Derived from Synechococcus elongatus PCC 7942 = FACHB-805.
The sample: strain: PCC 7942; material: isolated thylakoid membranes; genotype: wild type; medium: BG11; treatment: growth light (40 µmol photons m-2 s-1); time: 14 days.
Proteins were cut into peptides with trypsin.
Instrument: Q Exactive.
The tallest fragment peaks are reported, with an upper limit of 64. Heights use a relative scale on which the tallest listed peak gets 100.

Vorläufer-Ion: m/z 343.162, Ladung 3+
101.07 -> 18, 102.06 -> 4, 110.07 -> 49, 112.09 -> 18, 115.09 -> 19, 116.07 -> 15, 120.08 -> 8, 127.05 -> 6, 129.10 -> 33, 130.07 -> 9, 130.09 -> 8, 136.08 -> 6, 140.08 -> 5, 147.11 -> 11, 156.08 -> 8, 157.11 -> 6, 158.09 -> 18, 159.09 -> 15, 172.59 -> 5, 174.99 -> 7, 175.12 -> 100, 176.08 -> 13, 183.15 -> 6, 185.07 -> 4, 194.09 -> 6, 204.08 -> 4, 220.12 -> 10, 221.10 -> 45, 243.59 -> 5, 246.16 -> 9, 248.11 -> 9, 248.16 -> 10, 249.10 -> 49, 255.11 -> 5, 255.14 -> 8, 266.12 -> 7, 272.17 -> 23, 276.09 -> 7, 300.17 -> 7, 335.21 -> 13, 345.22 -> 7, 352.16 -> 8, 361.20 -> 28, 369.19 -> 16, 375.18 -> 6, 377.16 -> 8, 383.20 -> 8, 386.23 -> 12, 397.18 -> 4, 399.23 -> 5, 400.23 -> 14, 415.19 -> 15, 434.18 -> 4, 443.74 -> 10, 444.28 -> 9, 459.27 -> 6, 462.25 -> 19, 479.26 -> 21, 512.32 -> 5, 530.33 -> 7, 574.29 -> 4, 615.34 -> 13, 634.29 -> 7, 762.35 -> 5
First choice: QHQGDTWR (confident)
PTMs: none; Calculated monoisotopic mass: 1026.4631 Da; Explained intensity: 43%; Bonds covered: 5 of 7; Stretches of unproven order: Q1-H2, G4-D5
Assigned peaks:
| m/z | ion |
|---|---|
| 101.07 | a1 |
| 110.07 | immonium H |
| 112.09 | immonium R-NH3 |
| 157.11 | y1-H2O |
| 158.09 | y1-NH3 |
| 159.09 | immonium W |
| 172.59 | y2-NH3++ |
| 175.12 | y1 |
| 248.11 | b2-H2O |
| 249.10 | b2-NH3 |
| 266.12 | b2 |
| 361.20 | y2 |
| 377.16 | b3-NH3 |
| 434.18 | b4-NH3 |
| 462.25 | y3 |
| 634.29 | y5 |
| 762.35 | y6 |